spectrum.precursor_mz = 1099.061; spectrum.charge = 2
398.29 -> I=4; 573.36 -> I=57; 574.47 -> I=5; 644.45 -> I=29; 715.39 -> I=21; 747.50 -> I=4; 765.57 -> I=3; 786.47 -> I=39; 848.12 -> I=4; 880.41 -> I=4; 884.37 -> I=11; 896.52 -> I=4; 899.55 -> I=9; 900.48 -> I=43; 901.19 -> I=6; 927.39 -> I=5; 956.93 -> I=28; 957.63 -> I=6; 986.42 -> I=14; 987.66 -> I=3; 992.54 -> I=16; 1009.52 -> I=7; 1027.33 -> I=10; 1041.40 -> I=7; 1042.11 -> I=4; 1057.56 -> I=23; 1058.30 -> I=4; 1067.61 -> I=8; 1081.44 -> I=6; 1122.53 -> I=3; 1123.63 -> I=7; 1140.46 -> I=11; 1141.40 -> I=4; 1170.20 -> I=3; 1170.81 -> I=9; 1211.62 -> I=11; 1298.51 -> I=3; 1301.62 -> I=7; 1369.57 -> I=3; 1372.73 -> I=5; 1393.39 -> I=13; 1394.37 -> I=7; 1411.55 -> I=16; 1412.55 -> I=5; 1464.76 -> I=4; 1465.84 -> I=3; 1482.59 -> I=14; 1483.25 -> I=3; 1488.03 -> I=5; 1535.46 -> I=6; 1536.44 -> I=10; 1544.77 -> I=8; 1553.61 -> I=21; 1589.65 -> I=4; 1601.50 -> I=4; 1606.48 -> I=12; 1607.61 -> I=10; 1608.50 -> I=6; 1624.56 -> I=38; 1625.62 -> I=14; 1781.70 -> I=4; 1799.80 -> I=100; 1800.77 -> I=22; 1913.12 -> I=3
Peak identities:
573.36 y5
644.45 y6 +A
715.39 y7 +A
786.47 y8 +A
899.55 y9 +I
986.42 y10 +S
1057.56 y11 +A
1170.81 y12 +I
1301.62 y13 +M
1372.73 y14 +A
1544.77 y16 +GD
1601.50 y17 +G
1799.80 y19 +PT
900.48 y19++
956.93 y20++ +L
992.54 y21++ +A
1042.11 y22++ +V
398.29 b4
896.52 b10
1027.33 b11 +M
1140.46 b12 +I
1211.62 b13 +A
1298.51 b14 +S
1411.55 b15 +I
1482.59 b16 +A
1553.61 b17 +A
1624.56 b18 +A
1781.70 y19-H2O
1009.52 b11-H2O
1122.53 b12-H2O
1123.63 b12-NH3
1464.76 b16-H2O
574.47 y5 isotope
1141.40 b12 isotope
1412.55 b15 isotope
1465.84 b16-H2O isotope
1625.62 b18 isotope
1800.77 y19 isotope
ID: NVALPTGGDAMIASIAAAPEEAK
Certainty: secure
Modifications: none
Elemental formula: C94H157N25O33S
Matched intensity: 80%
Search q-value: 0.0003

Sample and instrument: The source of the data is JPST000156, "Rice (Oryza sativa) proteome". In terms of species, the sample is from Oryza sativa. Shotgun proteogenomics of undifferentiated cultured rice cells to build a proteome database that maps peptides to the rice genome and finds novel gene features. Tryptic digests were analysed unfractionated or after strong cation exchange or isoelectric focusing fractionation. Tryptic digests of cultured rice cell proteins, optionally fractionated by SCX or IEF; nanoLC-MS/MS on an LTQ Orbitrap hybrid ion trap-orbitrap. Experimental condition: material: undifferentiated cultured cells; extract: tryptic digest. The peptides result from digestion with trypsin. Mass spectrometer used: LTQ Orbitrap. Fragment tolerance: 0.5 m/z.